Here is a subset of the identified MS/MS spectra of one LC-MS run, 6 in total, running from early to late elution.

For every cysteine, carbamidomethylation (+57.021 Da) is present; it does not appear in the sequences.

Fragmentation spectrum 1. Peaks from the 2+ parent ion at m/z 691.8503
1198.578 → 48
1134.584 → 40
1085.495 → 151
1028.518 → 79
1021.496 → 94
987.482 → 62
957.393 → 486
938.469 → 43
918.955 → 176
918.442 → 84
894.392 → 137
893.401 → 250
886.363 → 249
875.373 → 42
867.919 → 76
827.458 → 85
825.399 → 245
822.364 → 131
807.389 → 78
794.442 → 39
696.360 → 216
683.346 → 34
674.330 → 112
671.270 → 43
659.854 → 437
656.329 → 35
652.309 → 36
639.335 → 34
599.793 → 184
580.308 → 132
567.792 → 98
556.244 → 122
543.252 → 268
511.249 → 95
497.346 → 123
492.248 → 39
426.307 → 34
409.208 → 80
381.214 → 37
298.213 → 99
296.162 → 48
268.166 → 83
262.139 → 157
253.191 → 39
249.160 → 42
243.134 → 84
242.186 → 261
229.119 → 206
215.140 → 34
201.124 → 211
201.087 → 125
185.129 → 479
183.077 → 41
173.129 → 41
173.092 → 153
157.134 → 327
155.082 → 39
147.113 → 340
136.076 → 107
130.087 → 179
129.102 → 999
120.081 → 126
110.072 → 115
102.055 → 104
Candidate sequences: {"ALLKASQDM(ox)FDK": "high, 99%"}
Chemical formula: C60H99N15O20S
Precursor error: -3.7 ppm
Peaks accounted for: y1 147.113, y2 262.139, y3 409.208, y4 556.244, y5 671.270, y7 886.363, y8 957.393, y9 1085.495, y9++ 543.252, y10 1198.578, y10++ 599.793, y11++ 656.329, b2 185.129, b3 298.213, b4 426.307, b5 497.346, b8 827.458, y1-H2O 129.102, y1-NH3 130.087, y4-CH4SO 492.248, y7-CH4SO 822.364, y8-CH4SO 893.401, y9-CH4SO 1021.496, y9-CH4SO++ 511.249, y10-CH4SO 1134.584, y10-CH4SO++ 567.792, a2 157.134, parent-CH4SO++ 659.854, parent-NH3++ 683.346, immonium F 120.081

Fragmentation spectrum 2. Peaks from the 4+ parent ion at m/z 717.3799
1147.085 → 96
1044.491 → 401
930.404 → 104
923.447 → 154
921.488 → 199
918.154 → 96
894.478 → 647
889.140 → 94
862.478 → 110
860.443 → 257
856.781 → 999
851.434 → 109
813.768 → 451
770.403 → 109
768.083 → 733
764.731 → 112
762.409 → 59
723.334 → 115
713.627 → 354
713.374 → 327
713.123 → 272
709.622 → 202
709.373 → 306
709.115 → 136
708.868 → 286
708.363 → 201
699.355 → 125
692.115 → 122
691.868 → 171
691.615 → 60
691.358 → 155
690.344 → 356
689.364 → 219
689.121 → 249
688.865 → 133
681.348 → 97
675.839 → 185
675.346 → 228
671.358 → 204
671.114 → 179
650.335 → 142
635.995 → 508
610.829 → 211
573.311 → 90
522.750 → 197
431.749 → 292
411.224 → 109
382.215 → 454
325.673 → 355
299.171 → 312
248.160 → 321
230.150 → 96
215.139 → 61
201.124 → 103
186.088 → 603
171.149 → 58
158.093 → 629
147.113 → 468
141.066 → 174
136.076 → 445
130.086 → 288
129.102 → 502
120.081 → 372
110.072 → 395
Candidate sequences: {"NAIEHPVRTNQIPRQIPEQSFYTK": "fairly high, 90%"}
Chemical formula: C127H200N38O38
Precursor error: +0.7 ppm
Peaks accounted for: y1 147.113, y2 248.160, y3 411.224, y19+++ 768.083, y20+++ 813.768, y21+++ 856.781, y22+++ 894.478, y22++++ 671.114, y23+++ 918.154, y23++++ 688.865, b2 186.088, b3 299.171, b20+++ 770.403, y1-H2O 129.102, y1-NH3 130.086, y2-H2O 230.150, a2 158.093, parent-NH3++++ 713.123, immonium H 110.072, immonium F 120.081, immonium Y 136.076, y23++++ isotope 689.121, parent-NH3++++ isotope 713.374, parent-NH3++++ 2nd isotope 713.627

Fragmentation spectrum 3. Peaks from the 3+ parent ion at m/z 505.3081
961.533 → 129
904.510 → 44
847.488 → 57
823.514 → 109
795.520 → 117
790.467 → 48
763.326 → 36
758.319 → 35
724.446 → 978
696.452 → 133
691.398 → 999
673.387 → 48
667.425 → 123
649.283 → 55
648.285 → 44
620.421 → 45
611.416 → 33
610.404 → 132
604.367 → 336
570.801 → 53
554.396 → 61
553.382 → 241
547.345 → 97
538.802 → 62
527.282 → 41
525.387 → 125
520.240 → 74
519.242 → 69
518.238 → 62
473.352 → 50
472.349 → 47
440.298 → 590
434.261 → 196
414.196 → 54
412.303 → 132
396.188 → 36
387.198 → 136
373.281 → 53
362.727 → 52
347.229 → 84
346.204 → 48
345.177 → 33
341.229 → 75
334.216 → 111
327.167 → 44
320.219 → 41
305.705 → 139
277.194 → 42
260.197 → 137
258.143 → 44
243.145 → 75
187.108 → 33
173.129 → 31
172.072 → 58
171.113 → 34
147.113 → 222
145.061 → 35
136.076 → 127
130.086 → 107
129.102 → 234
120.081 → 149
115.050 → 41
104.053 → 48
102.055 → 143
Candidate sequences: {"RIAVIGGGVSGLSSIK": "high, 99%"}
Chemical formula: C66H120N20O20
Precursor error: +2.4 ppm
Peaks accounted for: y1 147.113, y2 260.197, y3 347.229, y4 434.261, y5 547.345, y6 604.367, y7 691.398, y7++ 346.204, y8 790.467, y9 847.488, y10 904.510, y11 961.533, b3 341.229, b4 440.298, b5 553.382, b5++ 277.194, b6 610.404, b6++ 305.705, b7 667.425, b7++ 334.216, b8 724.446, b8++ 362.727, b9 823.514, y1-H2O 129.102, y1-NH3 130.086, y7-H2O 673.387, a4 412.303, a5 525.387, a8 696.452, a9 795.520, int. GG 115.050, int. SG 145.061, int. AV 171.113, int. GGG 172.072, int. VS 187.108, int. SGL 258.143, int. SGLS 345.177

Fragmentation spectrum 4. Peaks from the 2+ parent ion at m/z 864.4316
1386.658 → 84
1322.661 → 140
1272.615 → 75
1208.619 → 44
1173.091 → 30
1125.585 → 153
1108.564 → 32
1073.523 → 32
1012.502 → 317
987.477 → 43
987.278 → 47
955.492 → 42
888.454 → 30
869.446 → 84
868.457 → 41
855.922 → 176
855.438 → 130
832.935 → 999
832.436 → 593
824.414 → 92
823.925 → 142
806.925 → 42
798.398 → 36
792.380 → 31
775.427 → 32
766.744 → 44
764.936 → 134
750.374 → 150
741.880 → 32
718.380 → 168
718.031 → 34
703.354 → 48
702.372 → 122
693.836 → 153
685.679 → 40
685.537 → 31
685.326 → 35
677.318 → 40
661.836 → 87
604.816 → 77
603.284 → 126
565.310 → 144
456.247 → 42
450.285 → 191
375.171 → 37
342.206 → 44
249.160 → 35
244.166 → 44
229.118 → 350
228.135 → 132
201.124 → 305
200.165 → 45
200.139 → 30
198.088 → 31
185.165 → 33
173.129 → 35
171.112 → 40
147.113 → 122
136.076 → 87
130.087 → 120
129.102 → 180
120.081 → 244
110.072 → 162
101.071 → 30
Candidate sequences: {"DIINM(ox)LFYHDRFK": "high, 99%"}
Chemical formula: C80H118N20O21S
Precursor error: -0.8 ppm
Peaks accounted for: y1 147.113, y3 450.285, y4 565.310, y5 702.372, y7 1012.502, y8 1125.585, y9 1272.615, y10 1386.658, y10++ 693.836, y11++ 750.374, y12++ 806.925, b2 229.118, b3 342.206, b4 456.247, b5 603.284, y1-H2O 129.102, y1-NH3 130.087, y8-NH3 1108.564, y9-CH4SO 1208.619, y10-CH4SO 1322.661, y10-CH4SO++ 661.836, y10-NH3++ 685.326, y11-CH4SO++ 718.380, y12-NH3++ 798.398, a2 201.124, parent-CH4SO++ 832.436, parent-H2O++ 855.438, parent-NH3++ 855.922, int. IN-CO 200.139, int. IN 228.135, int. INM(ox) 375.171, immonium H 110.072, immonium F 120.081, immonium Y 136.076, parent-CH4SO++ isotope 832.935

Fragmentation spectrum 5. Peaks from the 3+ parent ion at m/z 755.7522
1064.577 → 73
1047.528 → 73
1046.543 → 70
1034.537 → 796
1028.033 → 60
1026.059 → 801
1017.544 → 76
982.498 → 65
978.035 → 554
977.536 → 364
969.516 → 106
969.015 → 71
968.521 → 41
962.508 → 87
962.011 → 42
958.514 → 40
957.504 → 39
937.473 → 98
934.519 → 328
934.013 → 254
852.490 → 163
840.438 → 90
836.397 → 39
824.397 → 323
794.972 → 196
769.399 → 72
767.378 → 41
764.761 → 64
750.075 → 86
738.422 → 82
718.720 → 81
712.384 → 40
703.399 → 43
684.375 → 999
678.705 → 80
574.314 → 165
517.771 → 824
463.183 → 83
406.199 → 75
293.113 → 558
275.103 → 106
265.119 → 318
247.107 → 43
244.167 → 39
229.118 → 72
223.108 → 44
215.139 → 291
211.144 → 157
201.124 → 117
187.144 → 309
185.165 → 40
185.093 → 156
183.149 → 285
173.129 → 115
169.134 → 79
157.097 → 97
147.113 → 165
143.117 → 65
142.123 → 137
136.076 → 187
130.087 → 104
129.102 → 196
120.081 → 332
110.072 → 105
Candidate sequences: {"LTPSYDLAPFRISRFPSLGK": "fairly high, 90%"}
Chemical formula: C106H165N27O28
Precursor error: +1.3 ppm
Peaks accounted for: y1 147.113, y13++ 738.422, y14++ 794.972, y15++ 852.490, y16++ 934.013, y17++ 977.536, y18++ 1026.059, y18+++ 684.375, b2 215.139, y1-H2O 129.102, y1-NH3 130.087, y17-H2O++ 968.521, y17-NH3++ 969.015, y18-NH3++ 1017.544, a2 187.144, parent-NH3+++ 750.075, int. PSYD 463.183, immonium F 120.081, immonium Y 136.076, y16++ isotope 934.519, y17-NH3++ isotope 969.516, y17++ isotope 978.035

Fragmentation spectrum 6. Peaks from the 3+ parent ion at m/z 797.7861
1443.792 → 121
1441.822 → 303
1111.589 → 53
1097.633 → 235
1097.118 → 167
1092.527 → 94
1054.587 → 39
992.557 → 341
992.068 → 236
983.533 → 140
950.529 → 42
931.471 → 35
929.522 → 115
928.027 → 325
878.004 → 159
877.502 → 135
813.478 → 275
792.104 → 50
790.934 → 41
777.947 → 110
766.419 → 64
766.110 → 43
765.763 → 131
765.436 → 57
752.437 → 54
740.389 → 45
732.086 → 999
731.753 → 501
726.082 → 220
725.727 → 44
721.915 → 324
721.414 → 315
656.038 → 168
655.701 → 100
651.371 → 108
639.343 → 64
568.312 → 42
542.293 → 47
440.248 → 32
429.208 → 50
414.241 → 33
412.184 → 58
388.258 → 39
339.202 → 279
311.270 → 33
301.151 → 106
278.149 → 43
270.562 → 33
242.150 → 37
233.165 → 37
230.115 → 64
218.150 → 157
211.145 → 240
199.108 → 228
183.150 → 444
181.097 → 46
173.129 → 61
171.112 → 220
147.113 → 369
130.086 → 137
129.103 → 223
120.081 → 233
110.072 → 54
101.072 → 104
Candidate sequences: {"PTPIQTQAIPAIMSGRDLIGIAK": "fairly high, 90%"}
Chemical formula: C106H183N29O31S
Precursor error: +0.4 ppm
Peaks accounted for: y1 147.113, y2 218.150, y4 388.258, y14 1441.822, y14++ 721.414, y15++ 777.947, y16++ 813.478, y17++ 877.502, y18++ 928.027, y19++ 992.068, y21++ 1097.118, y21+++ 731.753, y22+++ 765.436, b2 199.108, b7 766.419, b9 950.529, y1-H2O 129.103, y1-NH3 130.086, y19-NH3++ 983.533, b2-H2O 181.097, b3-H2O 278.149, a2 171.112, parent-NH3+++ 792.104, int. GIA 242.150, int. TQA 301.151, int. PIQ 339.202, int. QTQA 429.208, int. TPIQ 440.248, int. PIQTQ 568.312, int. PIQTQA 639.343, immonium Q 101.072, y14++ isotope 721.915, y21+++ isotope 732.086, y22+++ isotope 765.763, y17++ isotope 878.004

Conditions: Biological source: Homo sapiens. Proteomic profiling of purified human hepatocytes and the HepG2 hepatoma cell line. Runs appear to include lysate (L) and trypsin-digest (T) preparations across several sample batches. Sample conditions: method: Q Exactive, LC-MS/MS. The proteins had been digested by trypsin. The peptide ions were fragmented by HCD.